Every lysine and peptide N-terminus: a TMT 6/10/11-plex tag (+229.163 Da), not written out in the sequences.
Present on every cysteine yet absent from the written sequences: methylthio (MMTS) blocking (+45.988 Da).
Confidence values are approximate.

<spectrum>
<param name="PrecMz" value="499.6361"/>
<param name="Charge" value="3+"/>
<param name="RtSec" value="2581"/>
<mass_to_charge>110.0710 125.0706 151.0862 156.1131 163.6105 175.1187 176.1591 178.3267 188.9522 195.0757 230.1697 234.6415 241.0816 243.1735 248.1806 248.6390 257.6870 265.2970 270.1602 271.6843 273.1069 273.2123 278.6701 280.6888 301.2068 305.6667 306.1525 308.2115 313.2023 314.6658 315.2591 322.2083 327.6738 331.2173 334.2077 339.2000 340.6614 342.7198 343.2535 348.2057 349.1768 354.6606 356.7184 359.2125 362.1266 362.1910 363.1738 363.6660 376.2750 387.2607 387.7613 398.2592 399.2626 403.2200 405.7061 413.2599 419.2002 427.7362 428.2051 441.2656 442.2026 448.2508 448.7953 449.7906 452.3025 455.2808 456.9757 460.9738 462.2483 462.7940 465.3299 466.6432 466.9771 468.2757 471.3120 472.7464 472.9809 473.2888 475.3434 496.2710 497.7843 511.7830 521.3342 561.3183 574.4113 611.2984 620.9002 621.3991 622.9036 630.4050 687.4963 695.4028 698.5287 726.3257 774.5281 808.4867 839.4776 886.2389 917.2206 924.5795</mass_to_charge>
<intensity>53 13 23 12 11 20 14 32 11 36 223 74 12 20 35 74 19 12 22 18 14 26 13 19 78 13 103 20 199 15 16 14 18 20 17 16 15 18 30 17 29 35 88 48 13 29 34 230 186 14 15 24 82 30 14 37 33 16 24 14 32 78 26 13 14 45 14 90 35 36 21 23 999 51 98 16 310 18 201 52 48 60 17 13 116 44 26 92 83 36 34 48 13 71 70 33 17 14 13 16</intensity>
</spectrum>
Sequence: VRGT[Phospho]SLVVK
Confidence: 0.98
Could also be: nothing close
Modified residues: phosphorylation on T4
Theoretical neutral mass: 1495.8893 Da
Precursor error: -1.9 ppm
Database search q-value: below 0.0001
Taxon: Mus musculus
Order not fixed by the main ion series: V1-R2
Annotated peaks: 376.2750 -> y1; 475.3434 -> y2; 574.4113 -> y3; 687.4963 -> y4; 774.5281 -> y5; 243.1735 -> b2++; 271.6843 -> b3++; 362.1910 -> b4++; 405.7061 -> b5++; 462.2483 -> b6++; 511.7830 -> b7++; 561.3183 -> b8++; 497.7843 -> y7-H2O++; 313.2023 -> b4-H3PO4++; 356.7184 -> b5-H3PO4++; 413.2599 -> b6-H3PO4++; 924.5795 -> b7-H3PO4; 462.7940 -> b7-H3PO4++; 466.9771 -> parent-H3PO4+++; 399.2626 -> int SLVV; 230.1697 -> intact tag

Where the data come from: The analysed material came from Mus musculus. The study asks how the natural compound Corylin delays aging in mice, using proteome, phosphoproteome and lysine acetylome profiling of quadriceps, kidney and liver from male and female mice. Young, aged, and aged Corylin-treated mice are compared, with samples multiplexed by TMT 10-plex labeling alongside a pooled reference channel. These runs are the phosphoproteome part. Conditions of this sample: strain: C57BL/6J; material: quadriceps muscle; extract: TiO2 phosphopeptide enrichment (acetyl-lysine flow-through); sex: female; mixed groups: young, aged, aged + Corylin, pooled reference. Cleavage enzyme: trypsin. What were the spectra measured on? Orbitrap Fusion Lumos.